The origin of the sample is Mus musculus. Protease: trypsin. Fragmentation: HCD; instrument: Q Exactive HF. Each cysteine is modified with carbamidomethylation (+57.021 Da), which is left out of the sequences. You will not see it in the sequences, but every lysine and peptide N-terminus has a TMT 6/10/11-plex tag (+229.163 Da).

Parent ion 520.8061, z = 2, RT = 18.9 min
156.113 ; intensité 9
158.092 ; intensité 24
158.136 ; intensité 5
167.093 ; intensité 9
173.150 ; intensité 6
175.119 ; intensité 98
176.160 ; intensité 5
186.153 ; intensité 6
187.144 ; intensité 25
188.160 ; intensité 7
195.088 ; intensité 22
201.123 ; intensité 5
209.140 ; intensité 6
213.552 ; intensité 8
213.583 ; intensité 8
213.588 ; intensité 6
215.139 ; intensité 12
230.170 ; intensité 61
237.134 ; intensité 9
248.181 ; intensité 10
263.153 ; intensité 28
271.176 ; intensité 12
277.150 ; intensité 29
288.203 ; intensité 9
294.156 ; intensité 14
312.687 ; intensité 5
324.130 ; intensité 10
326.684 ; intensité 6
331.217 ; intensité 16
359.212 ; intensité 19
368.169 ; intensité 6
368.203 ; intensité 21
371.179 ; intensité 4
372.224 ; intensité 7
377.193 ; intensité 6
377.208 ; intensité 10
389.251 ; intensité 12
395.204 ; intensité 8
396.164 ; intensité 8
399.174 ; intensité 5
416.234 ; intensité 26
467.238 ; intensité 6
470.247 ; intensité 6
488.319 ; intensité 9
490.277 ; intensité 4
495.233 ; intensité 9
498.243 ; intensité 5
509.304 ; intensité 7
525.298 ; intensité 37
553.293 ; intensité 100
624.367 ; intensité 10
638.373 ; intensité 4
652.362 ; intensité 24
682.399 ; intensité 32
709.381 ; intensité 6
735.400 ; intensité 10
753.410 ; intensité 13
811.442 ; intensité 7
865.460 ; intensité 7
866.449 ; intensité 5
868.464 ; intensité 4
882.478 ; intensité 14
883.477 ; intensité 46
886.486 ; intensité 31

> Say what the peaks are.
158.092 y1-NH3, 167.093 int GH-CO, 175.119 y1, 187.144 int TL-CO, 195.088 int GH, 201.123 int VT, 209.140 int HV-CO, 215.139 int TL, 230.170 intact tag, 237.134 int HV, 271.176 y2-NH3, 288.203 y2, 294.156 int GHV, 326.684 b4++, 331.217 a1, 359.212 b1, 368.203 b5-H2O++, 372.224 y3-NH3, 377.208 b5++, 389.251 y3, 395.204 int GHVT, 416.234 b2, 488.319 y4, 525.298 a3, 553.293 b3, 624.367 a4, 652.362 b4, 682.399 y6, 735.400 b5-H2O, 753.410 b5

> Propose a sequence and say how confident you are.
EGHVTLR
Confidence: 99%
Competing matches: none close

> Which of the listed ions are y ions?
y1, y2, y3, y4 and y6.

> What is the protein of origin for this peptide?
Laminin subunit alpha-5 (Lama5, Q61001), residues 3182 to 3188; the same sequence is also encoded elsewhere (other genes: 2).

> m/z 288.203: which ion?
That peak, m/z 288.203, is y2: the last 2 residues (LR), charge 1+.

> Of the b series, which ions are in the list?
b1, b2, b3, b4 and b5.